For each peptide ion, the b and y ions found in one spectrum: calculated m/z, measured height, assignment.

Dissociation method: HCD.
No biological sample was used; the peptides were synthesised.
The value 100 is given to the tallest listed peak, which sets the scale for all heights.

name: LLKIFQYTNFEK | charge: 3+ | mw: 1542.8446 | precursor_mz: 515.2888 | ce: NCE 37
mass/charge & intensity (%) & ion \\
147.1128 & 44 & y1 \\
227.1754 & 24 & b2 \\
276.1554 & 31 & y2 \\
355.2704 & 44 & b3 \\
423.2238 & 58 & y3 \\
468.3544 & 35 & b4 \\
537.2667 & 71 & y4 \\
615.4229 & 18 & b5 \\
638.3144 & 100 & y5 \\
659.3455 & 22 & y10 2+ \\
715.8876 & 2 & y11 2+ \\
743.4814 & 15 & b6 \\
801.3777 & 93 & y6 \\
906.5447 & 2 & b7 \\
929.4363 & 18 & y7 \\
1076.5048 & 62 & y8 \\
1189.5887 & 30 & y9 \\

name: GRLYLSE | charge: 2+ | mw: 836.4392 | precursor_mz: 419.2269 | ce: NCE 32
mass/charge & intensity (%) & ion \\
148.0604 & 100 & y1 \\
214.1299 & 16 & b2 \\
235.0925 & 74 & y2 \\
327.2139 & 14 & b3 \\
490.2773 & 98 & b4 \\
603.3613 & 77 & b5 \\
690.3933 & 30 & b6 \\

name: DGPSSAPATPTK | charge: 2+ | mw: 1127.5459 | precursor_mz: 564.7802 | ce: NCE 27
mass/charge & intensity (%) & ion \\
147.1128 & 3 & y1 \\
173.0557 & 2 & b2 \\
248.1605 & 2 & y2 \\
270.1085 & 7 & b3 \\
307.6790 & 2 & y6 2+ \\
345.2133 & 40 & y3 \\
357.1405 & 7 & b4 \\
444.1725 & 5 & b5 \\
446.2609 & 6 & y4 \\
478.7560 & 100 & y10 2+ \\
507.2667 & 6 & y11 2+ \\
515.2096 & 12 & b6 \\
517.2980 & 2 & y5 \\
614.3508 & 87 & y6 \\
685.3879 & 32 & y7 \\
772.4199 & 30 & y8 \\
784.3472 & 4 & b9 \\
859.4520 & 15 & y9 \\
956.5048 & 2 & y10 \\